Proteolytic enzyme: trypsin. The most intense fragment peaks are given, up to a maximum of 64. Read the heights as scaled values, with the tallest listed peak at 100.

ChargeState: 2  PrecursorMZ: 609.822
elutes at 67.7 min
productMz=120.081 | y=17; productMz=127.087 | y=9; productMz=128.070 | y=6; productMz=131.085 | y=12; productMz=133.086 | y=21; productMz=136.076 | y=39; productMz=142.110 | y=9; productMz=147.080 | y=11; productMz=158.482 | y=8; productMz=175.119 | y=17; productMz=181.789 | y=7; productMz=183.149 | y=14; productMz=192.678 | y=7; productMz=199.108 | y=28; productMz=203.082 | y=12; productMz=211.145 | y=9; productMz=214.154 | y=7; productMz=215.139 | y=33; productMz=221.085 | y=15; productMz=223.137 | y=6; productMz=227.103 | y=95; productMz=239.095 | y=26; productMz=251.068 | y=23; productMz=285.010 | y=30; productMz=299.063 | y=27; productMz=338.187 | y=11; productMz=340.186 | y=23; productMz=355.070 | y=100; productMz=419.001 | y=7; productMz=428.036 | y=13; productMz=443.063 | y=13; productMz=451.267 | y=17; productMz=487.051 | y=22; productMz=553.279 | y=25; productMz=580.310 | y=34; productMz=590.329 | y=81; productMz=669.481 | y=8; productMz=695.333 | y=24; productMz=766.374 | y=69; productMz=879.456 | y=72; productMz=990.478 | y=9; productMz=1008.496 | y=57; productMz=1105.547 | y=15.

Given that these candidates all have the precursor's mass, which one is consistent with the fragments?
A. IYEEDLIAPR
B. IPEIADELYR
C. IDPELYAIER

B (IPEIADELYR). Series b and y, matched ions: 3 for A, 12 for B and 3 for C.

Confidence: 99%
Fragment ions: Y immonium 136.08; y1 175.12; a2 183.15; internal-PE-CO 199.11; b2 211.15; internal-PE 227.10; y2 338.19; b3 340.19; y3 451.27; y9²⁺ 553.28; y4 580.31; y5 695.33; y6 766.37; y7 879.46; y8-H2O 990.48; y8 1008.50; y9 1105.55